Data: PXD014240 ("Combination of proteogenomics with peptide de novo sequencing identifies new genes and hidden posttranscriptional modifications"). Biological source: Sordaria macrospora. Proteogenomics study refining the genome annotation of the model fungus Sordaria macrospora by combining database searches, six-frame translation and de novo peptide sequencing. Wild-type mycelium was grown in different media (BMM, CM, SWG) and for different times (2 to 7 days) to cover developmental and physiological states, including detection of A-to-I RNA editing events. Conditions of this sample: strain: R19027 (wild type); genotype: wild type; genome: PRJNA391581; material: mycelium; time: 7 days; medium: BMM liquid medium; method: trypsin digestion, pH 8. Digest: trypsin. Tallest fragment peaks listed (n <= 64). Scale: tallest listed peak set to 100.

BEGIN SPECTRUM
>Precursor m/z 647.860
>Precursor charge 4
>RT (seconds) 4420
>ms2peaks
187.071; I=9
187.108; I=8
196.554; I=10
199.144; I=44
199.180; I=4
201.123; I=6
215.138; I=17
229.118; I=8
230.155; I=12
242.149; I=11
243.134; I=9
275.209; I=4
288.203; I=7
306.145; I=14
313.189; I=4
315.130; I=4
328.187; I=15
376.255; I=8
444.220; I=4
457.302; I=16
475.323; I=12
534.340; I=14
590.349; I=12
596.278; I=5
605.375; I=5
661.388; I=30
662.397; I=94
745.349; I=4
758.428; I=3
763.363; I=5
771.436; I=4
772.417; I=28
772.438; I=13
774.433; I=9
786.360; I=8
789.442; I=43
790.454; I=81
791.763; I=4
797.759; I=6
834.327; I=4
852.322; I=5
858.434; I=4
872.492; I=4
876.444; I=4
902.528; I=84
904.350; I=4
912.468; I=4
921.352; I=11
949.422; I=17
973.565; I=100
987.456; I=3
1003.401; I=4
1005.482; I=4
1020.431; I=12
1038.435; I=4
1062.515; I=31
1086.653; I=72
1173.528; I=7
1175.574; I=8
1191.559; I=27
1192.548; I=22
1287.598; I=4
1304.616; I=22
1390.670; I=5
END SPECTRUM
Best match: VVEIYNKDIEGEIIALQADVTKK
Confidence: 0.99
Molecular formula: C116H194N28O38
Monoisotopic mass: 2587.4109 Da
Share of listed intensity explained: 49%
Bonds covered: 11 of 22
Protein match: Uncharacterized protein (SMACR_06851, A0A8S8ZPC3)
Species: Sordaria macrospora
Precursor neutral mass: 2587.411 Da
Residues whose order the peaks leave open: I4-I13
Labelled peaks: 187.071 is int EG | 199.144 is b2 | 201.123 is int VT | 215.138 is int EI-CO | 229.118 is int VE | 242.149 is int LQ | 243.134 is int EI | 275.209 is y2 | 313.189 is int ALQ | 315.130 is int QAD | 328.187 is b3 | 376.255 is y3 | 475.323 is y4 | 590.349 is y5 | 661.388 is y6 | 771.436 is y7-H2O | 772.417 is y7-NH3 | 789.442 is y7 | 902.528 is y8 | 973.565 is y9 | 1086.653 is y10